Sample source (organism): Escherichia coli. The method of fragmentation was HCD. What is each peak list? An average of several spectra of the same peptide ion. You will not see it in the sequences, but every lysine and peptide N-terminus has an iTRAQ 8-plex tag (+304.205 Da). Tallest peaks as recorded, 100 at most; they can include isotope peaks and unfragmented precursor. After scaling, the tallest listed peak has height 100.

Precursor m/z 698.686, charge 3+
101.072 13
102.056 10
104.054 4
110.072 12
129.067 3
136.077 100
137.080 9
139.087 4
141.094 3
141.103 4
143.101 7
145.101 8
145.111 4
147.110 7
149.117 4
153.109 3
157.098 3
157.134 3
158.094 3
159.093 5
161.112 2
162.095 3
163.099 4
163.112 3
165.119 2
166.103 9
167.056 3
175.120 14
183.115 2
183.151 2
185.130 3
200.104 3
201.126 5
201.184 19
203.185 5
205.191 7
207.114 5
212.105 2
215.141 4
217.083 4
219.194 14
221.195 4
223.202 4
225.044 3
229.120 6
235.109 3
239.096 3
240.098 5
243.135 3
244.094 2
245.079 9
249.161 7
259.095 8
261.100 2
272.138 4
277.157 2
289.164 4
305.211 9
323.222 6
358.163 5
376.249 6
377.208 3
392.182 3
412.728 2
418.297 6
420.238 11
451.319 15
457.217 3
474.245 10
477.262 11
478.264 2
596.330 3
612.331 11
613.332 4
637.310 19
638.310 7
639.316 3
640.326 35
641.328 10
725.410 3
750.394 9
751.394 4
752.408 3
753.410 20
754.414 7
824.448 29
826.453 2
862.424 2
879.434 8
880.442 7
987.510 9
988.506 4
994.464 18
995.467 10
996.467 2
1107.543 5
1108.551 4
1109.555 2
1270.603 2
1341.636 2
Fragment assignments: 175.120 y1; 289.164 y2; 474.245 y4; 637.310 y5; 750.394 y6; 879.434 y7; 994.464 y8; 1107.543 y9; 1270.603 y10; 1341.636 y11; 420.238 b1; 477.262 b2; 640.326 b3; 753.410 b4; 824.448 b5; 987.510 b6; 158.094 y1-17; 272.138 y2-17; 457.217 y4-17; 612.331 a3; 725.410 a4; 157.134 int(IA-28); 185.130 int(IA); 201.126 int(ID-28); 207.114 int(AY-28); 215.141 int(EL-28); 217.083 int(DE-28); 229.120 int(ID); 235.109 int(AY); 243.135 int(EL); 245.079 int(DE); 249.161 int(YI-28); 277.157 int(YI); 358.163 int(IDE); 392.182 int(YID); 102.056 Imm-E; 136.077 Imm-Y; 305.211 whole tag; 137.080 Imm-Y 13C; 478.264 b2 13C; 613.332 a3 13C; 638.310 y5 13C; 639.316 y5 13C2; 641.328 b3 13C; 751.394 y6 13C; 752.408 y6 13C2; 754.414 b4 13C; 880.442 y7 13C; 988.506 b6 13C; 995.467 y8 13C; 996.467 y8 13C2; 1108.551 y9 13C; 1109.555 y9 13C2
Possible peptides:
- DGYIAYIDELYNANR	almost certain, 99%
Modifications: only the fixed ones
Calculated monoisotopic mass: 2093.0372 Da
Share of listed intensity explained: 67%
Bonds covered: 13 of 14
From protein: S-adenosylmethionine decarboxylase proenzyme (speD, P0A7F6)
Residues: 33-47
Organism: Escherichia coli